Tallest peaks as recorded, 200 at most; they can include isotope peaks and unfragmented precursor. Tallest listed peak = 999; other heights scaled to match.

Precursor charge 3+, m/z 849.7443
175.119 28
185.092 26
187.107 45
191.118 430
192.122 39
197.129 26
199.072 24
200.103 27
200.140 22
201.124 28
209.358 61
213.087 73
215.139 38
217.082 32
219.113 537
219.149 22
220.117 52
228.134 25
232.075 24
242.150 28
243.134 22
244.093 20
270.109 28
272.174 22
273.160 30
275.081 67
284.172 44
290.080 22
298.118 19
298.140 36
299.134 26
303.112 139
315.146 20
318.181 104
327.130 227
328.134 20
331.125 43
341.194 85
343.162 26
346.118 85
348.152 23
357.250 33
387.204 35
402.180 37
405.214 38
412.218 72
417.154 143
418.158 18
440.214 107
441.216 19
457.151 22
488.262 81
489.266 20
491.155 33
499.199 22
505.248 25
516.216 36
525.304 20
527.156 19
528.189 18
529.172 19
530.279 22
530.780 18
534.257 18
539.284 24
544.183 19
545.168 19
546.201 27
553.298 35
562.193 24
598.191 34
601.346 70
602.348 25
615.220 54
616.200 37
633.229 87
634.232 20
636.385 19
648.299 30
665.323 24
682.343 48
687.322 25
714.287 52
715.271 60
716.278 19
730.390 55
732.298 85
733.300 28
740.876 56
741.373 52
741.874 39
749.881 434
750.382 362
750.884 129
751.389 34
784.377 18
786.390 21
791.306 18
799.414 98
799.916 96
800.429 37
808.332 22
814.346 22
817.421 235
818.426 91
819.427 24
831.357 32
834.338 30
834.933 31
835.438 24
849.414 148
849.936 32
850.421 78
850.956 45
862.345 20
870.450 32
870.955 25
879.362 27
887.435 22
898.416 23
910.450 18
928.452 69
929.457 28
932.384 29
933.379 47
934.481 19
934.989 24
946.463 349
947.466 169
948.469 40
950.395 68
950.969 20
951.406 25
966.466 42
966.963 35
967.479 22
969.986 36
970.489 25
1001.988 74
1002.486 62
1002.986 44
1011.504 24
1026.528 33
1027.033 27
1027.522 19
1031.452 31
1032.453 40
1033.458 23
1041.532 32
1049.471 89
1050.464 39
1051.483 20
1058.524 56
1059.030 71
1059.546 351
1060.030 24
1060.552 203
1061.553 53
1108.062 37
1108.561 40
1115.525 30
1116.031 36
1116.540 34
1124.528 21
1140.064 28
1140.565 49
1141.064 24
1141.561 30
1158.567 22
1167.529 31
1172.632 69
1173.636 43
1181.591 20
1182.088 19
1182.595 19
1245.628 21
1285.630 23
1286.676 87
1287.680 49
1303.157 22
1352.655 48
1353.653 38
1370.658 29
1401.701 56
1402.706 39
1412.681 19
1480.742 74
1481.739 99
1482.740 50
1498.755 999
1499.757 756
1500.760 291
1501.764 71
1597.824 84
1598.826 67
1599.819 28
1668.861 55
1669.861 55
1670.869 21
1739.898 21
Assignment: AFVSENC(+57.02)AAVPDNLLESELFGHK (very strong)
Intensity explained: 75%; Species: Cupriavidus necator
Assigned peaks: y2 284.172, y3 341.194, y4 488.262, y5 601.346, y6 730.390, y7 817.421, y8 946.463, y9 1059.546, y9^2+ 530.279, y10 1172.632, y11 1286.676, y12 1401.701, y13 1498.755, y13^2+ 749.881, y14 1597.824, y14^2+ 799.414, y15 1668.861, y15^2+ 834.933, y16 1739.898, y16^2+ 870.450, y20^2+ 1115.525, b2 219.113, b3 318.181, b4 405.214, b5 534.257, b6 648.299, b7 808.332, b8 879.362, b9 950.395, b10 1049.471, y8-H2O 928.452, y9-H2O 1041.532, y13-H2O 1480.742, y13-NH3 1481.739, y13-H2O^2+ 740.876, b4-H2O 387.204, b7-NH3 791.306, b8-NH3 862.345, b9-NH3 933.379, b10-NH3 1032.453, a2 191.118, internal PD-CO 185.092, internal VS 187.107, internal VP 197.129, internal SE-H2O 199.072, internal NL-CO 200.140, internal PD 213.087, internal LE-CO 215.139, internal SE 217.082, internal NL 228.134, internal C(+57.02)A 232.075, internal AAV 242.150, internal LE 243.134, internal EN 244.093, internal NC(+57.02) 275.081, internal C(+57.02)AA 303.112, internal PDN 327.130, internal SEN 331.125, internal DNL 343.162, internal NC(+57.02)A 346.118, internal C(+57.02)AAV 402.180, internal NC(+57.02)AA 417.154, internal PDNL 440.214, internal SENC(+57.02) 491.155, internal PDNLL 553.298, internal PDNLLE 682.343, a2 M+1 192.122, b2 M+1 220.117, internal PDN M+1 328.134, internal NC(+57.02)AA M+1 418.158, internal PDNL M+1 441.216, y4 M+1 489.266, y9^2+ M+1 530.780, y5 M+1 602.348, y13-H2O^2+ M+1 741.373, y13-H2O^2+ M+2 741.874, y13^2+ M+1 750.382, y13^2+ M+2 750.884, y13^2+ M+3 751.389, y14^2+ M+1 799.916, y7 M+1 818.426, y7 M+2 819.427, y15^2+ M+1 835.438, y16^2+ M+1 870.955, y8-H2O M+1 929.457, y8 M+1 947.466, y8 M+2 948.469, b9 M+1 951.406, b10-NH3 M+1 1033.458, y9 M+1 1060.552, y9 M+2 1061.553, y20^2+ M+1 1116.031, y20^2+ M+2 1116.540, y10 M+1 1173.636, y11 M+1 1287.680, y12 M+1 1402.706, y13-NH3 M+1 1482.740, y13 M+1 1499.757, y13 M+2 1500.760, y13 M+3 1501.764, y14 M+1 1598.826, y14 M+2 1599.819, y15 M+1 1669.861, y15 M+2 1670.869

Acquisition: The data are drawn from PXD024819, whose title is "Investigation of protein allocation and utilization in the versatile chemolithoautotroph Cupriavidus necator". Sample organism: Cupriavidus necator H16. Sample details: strain: H16 (DSM 428); genome: GCA_000009285.2; material: whole cells; setting: chemostat steady state; medium: minimal medium, ammonium limitation (fructose carbon source); dilution rate: 0.20 per hour. Protein cleavage by trypsin. Instrument and fragmentation method: Q Exactive HF, HCD.